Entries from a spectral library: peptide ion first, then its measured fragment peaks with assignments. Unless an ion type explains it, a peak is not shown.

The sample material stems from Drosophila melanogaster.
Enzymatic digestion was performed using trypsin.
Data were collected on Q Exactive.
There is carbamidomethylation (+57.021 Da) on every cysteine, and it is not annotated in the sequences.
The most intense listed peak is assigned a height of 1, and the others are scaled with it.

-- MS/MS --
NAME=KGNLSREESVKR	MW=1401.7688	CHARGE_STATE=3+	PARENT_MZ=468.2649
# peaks
	102.055 0.02 = imm(E)
	169.097 0.02 = b2-NH3
	175.119 0.25 = y1
	283.142 0.02 = b3-NH3
	462.588 0.59 = precursor-NH3+++
	489.316 0.06 = y4
	495.771 0.07 = y8++
	552.311 0.13 = y9++
	609.335 0.13 = y10++
	629.336 0.12 = y11-NH3++
	637.844 1.00 = y11++
	1100.572 0.07 = b10
Match confidence: almost certain, 99%

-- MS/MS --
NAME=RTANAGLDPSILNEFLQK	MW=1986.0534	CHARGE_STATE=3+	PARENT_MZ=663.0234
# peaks
	143.118 0.05 = int(GL-CO)
	147.112 0.10 = y1
	157.097 0.08 = int(PS-CO)
	167.081 0.12 = int(PS-H2O)
	171.112 0.05 = int(GL)
	185.092 0.16 = int(PS)
	228.134 0.04 = int(LN)
	229.117 0.05 = int(LD)
	242.149 0.05 = int(LQ)
	244.092 0.06 = int(NE)
	257.160 0.07 = y2-H2O
	257.640 0.04 = b5++
	258.143 0.12 = y2-NH3
	275.170 0.11 = y2
	280.164 0.07 = int(PSI-H2O)
	282.108 0.09 = int(DPS-H2O)
	286.138 0.05 = int(GLD)
	298.175 0.07 = int(PSI)
	300.118 0.05 = int(DPS)
	357.175 0.07 = int(LNE)
	388.254 0.13 = y3
	391.160 0.11 = int(NEF)
	443.235 0.09 = b4
	486.281 0.04 = a5
	504.243 0.08 = int(LNEF)
	514.273 0.09 = b5
	535.323 0.16 = y4
	554.267 0.05 = b6-NH3
	571.294 0.36 = b6
	594.834 0.13 = y10++
	654.345 0.03 = int(PSILNE)
	656.383 0.13 = a7
	684.377 0.24 = b7
	761.382 0.06 = y6-NH3
	778.407 0.48 = y6
	799.404 1.00 = b8
	874.462 0.05 = y7-NH3
	891.491 0.60 = y7
	965.477 0.31 = b10-H2O
	983.488 0.21 = b10
	1004.575 0.16 = y8
	1068.578 0.04 = a11
	1069.573 0.05 = a11 iso1
	1091.607 0.19 = y9
	1096.574 0.12 = b11
	1171.641 0.04 = y10-NH3
	1188.660 0.21 = y10
Match confidence: almost certain, 99%